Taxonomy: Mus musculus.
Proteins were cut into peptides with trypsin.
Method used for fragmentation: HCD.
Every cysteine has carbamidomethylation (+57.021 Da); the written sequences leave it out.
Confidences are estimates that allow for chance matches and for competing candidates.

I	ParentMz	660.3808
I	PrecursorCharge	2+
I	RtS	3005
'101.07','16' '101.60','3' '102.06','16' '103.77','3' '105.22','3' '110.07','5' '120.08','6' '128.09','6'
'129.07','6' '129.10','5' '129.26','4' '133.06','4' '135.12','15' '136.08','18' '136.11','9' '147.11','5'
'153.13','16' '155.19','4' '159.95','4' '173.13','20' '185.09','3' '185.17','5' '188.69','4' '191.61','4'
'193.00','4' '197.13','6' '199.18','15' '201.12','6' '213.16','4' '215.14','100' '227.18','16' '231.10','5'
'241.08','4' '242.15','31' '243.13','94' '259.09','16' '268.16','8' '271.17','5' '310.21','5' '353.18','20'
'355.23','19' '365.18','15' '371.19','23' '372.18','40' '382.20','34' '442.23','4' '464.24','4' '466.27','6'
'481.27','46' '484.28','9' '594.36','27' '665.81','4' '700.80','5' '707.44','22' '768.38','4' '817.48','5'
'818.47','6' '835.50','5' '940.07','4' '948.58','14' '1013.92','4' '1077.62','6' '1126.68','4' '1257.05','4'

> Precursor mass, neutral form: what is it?
A neutral mass of 1318.747 Da follows from (m/z − 1.00728) × 2.

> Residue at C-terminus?
Lysine, written K.

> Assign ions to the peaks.
153.13 -> y1 +K(+6), 268.16 -> y2 +D, 382.20 -> y3 +N, 481.27 -> y4 +V, 594.36 -> y5 +I, 707.44 -> y6 +L, 835.50 -> y7 +Q, 948.58 -> y8 +L, 1077.62 -> y9 +E, 243.13 -> b2 +IE, 372.18 -> b3 +E, 135.12 -> y1-H2O, 136.11 -> y1-NH3, 365.18 -> y3-NH3, 464.24 -> y4-NH3, 818.47 -> y7-NH3, 215.14 -> a2, 185.17 -> int IV-CO, 199.18 -> int LI-CO, 213.16 -> int IV, 227.18 -> int LI, 231.10 -> int EE-CO, 241.08 -> int EE-H2O, 242.15 -> int LQ, 259.09 -> int EE, 353.18 -> int ELQ-H2O, 355.23 -> int LQL, 371.19 -> int ELQ, 442.23 -> int IVND, 484.28 -> int ELQL, 101.07 -> Imm-Q, 102.06 -> Imm-E

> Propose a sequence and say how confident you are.
IEELQLIVNDK(+6)
Reliability: very high, 99%